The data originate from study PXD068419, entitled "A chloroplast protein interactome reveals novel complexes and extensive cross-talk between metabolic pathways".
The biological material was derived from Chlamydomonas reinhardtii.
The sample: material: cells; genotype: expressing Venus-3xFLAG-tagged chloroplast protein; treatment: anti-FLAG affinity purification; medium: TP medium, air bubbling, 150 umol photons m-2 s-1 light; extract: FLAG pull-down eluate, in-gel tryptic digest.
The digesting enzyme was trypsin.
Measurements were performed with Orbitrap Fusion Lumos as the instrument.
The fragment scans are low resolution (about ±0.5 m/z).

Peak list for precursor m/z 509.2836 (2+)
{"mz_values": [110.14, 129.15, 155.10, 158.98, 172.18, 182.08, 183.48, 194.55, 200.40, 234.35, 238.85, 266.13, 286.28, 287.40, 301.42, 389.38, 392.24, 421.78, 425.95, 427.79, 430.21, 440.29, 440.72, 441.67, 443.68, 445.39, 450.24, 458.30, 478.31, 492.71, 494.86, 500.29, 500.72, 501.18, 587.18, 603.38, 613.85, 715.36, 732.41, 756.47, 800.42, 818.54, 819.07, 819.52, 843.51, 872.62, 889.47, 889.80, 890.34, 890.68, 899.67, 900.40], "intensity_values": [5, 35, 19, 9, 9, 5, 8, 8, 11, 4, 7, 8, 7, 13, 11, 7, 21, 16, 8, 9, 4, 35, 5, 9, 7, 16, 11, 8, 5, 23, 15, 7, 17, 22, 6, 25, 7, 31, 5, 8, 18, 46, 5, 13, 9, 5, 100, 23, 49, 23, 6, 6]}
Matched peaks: 440.29 y3, 603.38 y4, 818.54 y6, 889.47 y7, 445.39 y7²⁺, 200.40 b2, 287.40 b3, 715.36 b6, 843.51 b7, 286.28 y2-NH3, 800.42 y6-H2O, 872.62 y7-NH3, 182.08 b2-H2O, 172.18 a2, 500.29 precursor-H2O²⁺, 501.18 precursor-NH3²⁺, 110.14 H immonium
Suggested sequence: KASQYHKR
Certainty: confident
PTMs: none
Precursor mass error: +1.1 ppm
Matched intensity: 46%
Source protein: Small ribosomal subunit protein uS9c (rps9, O20029)
Protein positions: 184-191
Protein's organism: Chlamydomonas reinhardtii
Neutral mass: 1016.553 Da
Order not fixed by the main ion series: none